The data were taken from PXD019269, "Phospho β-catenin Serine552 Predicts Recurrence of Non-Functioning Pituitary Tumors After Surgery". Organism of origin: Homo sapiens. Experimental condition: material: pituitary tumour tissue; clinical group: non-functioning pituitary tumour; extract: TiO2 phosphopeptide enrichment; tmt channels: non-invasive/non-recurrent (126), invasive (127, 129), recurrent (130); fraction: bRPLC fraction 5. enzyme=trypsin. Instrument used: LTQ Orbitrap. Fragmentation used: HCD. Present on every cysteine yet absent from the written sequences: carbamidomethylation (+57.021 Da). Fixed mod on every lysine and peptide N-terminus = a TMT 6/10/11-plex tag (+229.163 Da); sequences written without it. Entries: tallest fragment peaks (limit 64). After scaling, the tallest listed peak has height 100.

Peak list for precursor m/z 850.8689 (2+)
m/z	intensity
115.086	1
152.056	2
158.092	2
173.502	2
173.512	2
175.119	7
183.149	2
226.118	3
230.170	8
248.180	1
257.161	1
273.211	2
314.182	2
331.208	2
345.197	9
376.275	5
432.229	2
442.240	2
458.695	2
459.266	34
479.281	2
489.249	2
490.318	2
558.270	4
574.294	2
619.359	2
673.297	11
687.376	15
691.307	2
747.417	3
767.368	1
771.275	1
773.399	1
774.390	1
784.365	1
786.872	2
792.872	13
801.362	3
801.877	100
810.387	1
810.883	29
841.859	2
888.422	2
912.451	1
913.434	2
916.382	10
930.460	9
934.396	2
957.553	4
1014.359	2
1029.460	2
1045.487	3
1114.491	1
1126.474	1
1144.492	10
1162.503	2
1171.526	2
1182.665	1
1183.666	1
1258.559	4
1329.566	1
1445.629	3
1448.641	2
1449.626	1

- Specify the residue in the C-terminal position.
  It is arginine (R).

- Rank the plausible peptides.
  DSGS[Phospho]DQDLDGAGVR - 0.99

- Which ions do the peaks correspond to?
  {"801.88": "prec-98^2", "459.27": "y5", "687.38": "y7", "673.30": "b5-98", "1144.49": "b9-98", "916.38": "b7-98", "930.46": "y9", "345.20": "b1", "230.17": "intact tag", "175.12": "y1", "558.27": "b4-98", "1258.56": "y13-98", "1045.49": "y10", "801.36": "b6-98", "314.18": "y3-17", "1014.36": "b7", "574.29": "y6", "432.23": "b2", "913.43": "y9-17", "489.25": "b3", "442.24": "y5-17", "158.09": "y1-17", "331.21": "y3", "841.86": "prec-18^2", "1029.46": "b8-98", "1171.53": "y12-98", "257.16": "y2-17", "912.45": "y9-18", "771.28": "b5", "1329.57": "b12-98"}

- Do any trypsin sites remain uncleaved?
  No site was missed.

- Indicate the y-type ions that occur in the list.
  y1, y3, y5, y6, y7, y9 and y10.

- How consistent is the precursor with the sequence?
  Theoretical m/z = 850.8699, thus error = -1.2 ppm.

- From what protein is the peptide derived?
  Zinc finger CCCH domain-containing protein 18 (ZC3H18, Q86VM9), residues 31 to 44.